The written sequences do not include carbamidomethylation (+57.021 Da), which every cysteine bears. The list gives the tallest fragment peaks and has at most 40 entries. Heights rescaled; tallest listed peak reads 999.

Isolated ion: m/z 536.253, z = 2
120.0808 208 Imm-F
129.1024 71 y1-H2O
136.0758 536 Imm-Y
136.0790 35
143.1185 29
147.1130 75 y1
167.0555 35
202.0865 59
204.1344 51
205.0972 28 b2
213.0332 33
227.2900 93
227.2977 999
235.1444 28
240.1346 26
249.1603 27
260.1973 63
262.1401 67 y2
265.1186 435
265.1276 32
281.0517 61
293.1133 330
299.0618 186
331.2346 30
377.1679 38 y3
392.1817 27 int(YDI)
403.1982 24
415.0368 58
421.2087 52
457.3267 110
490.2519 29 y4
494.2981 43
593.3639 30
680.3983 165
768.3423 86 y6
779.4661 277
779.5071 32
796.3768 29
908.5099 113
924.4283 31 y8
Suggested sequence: FGVYDIDN[Deamidated]K [95%]
Monoisotopic mass: 1070.4920 Da
Backbone bonds with an ion: 7 of 8
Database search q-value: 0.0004
From protein: Copine-3 (CPNE3, O75131)
Observed mass: 1070.491 Da
Order not fixed by the main ion series: Y4-D5

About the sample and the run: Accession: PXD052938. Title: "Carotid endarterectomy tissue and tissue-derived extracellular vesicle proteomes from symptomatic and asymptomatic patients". In terms of species, the sample is from Homo sapiens. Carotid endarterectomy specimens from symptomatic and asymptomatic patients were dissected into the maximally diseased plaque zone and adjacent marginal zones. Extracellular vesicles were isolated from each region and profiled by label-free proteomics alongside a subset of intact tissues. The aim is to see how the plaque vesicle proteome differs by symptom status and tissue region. The sample was digested using trypsin. MS instrument: Orbitrap Exploris 480 | fragmentation: HCD.